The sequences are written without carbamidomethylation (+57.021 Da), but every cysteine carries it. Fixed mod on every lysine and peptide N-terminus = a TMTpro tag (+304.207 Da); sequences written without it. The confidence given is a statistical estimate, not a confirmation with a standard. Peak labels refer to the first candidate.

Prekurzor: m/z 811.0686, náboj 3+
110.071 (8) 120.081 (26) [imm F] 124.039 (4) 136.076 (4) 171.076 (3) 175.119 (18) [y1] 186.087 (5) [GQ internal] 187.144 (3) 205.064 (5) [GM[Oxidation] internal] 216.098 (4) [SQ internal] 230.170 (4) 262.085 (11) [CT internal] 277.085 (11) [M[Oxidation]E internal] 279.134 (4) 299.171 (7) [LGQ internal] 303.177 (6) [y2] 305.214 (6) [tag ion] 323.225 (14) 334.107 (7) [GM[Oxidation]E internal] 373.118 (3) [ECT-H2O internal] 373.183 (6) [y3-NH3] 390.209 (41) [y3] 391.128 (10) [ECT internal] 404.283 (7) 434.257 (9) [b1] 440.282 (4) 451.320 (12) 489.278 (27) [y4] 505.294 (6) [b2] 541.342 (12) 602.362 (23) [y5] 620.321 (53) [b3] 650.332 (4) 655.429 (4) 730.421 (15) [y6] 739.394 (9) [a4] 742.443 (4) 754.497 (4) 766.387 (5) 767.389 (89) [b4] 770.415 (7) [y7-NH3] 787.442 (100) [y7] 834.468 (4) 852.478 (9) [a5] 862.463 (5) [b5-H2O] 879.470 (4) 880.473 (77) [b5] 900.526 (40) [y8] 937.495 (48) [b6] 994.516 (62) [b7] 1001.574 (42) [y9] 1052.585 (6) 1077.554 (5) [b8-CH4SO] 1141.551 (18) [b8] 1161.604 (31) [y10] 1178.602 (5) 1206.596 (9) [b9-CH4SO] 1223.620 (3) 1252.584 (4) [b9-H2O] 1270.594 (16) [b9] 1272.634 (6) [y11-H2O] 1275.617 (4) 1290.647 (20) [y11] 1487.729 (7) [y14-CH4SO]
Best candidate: EADFLGGM[Oxidation]ECTLGQIVSQR
Posterior probability: 0.99
Theoretical neutral mass: 2430.1844 Da | Intensity explained: 88% | Cleavages seen: 18 of 18 | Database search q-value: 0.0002 | From protein: Copine 4 (Cpne4, A0ABK0LVU1) | Position in protein: 125-143 | Protein's organism: Rattus norvegicus

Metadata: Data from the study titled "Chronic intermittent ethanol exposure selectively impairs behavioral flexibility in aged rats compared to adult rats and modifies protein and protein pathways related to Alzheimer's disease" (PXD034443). Sample: Rattus norvegicus. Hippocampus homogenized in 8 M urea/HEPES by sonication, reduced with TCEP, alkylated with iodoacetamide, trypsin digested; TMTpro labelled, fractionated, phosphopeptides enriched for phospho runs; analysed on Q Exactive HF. Peptides were generated by digestion with trypsin. Acquisition instrument: Q Exactive HF.